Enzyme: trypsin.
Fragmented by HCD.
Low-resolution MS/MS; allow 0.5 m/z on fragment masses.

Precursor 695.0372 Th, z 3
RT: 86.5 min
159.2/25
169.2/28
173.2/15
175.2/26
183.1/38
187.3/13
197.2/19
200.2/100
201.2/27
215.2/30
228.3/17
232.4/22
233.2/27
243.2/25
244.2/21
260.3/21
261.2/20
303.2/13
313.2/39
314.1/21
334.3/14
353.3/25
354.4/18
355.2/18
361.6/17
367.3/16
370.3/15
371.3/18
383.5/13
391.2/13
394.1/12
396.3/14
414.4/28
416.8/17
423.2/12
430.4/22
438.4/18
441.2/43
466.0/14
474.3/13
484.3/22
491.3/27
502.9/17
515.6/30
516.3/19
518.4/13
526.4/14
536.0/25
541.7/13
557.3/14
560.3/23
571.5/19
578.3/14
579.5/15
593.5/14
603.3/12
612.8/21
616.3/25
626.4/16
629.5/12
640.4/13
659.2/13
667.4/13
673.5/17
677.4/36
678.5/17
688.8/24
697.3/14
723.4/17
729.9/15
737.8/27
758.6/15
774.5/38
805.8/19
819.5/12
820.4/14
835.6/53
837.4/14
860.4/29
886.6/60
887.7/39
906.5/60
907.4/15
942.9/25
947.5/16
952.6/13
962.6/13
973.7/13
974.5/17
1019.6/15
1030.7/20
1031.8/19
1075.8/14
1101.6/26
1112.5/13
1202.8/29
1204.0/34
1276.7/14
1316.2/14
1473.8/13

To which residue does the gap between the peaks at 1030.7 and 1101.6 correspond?
Gap of 70.9 observed, consistent with residue mass 71.0 for alanine (A).

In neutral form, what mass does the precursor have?
2082.090 Da, the result of (m/z minus 1.00728) times 3.

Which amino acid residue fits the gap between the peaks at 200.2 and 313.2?
The gap amounts to 113.0; the matching residue is leucine or isoleucine (L/I) at residue mass 113.1.

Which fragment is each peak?
- 175.2: y1
- 183.1: b2-NH3
- 200.2: b2
- 215.2: y2-NH3
- 313.2: b3
- 396.3: b4-H2O
- 414.4: b4
- 441.2: b9²⁺
- 560.3: y5
- 667.4: b7
- 723.4: y6
- 835.6: y16²⁺
- 860.4: y7
- 942.9: y18²⁺
- 973.7: y8
- 1030.7: y9
- 1101.6: y10
- 1473.8: y14

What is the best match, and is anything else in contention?
AQITPVGTLTAGIHYAQEGR
Reliability: confident

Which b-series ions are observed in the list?
b2, b3, b4, b7 and b9.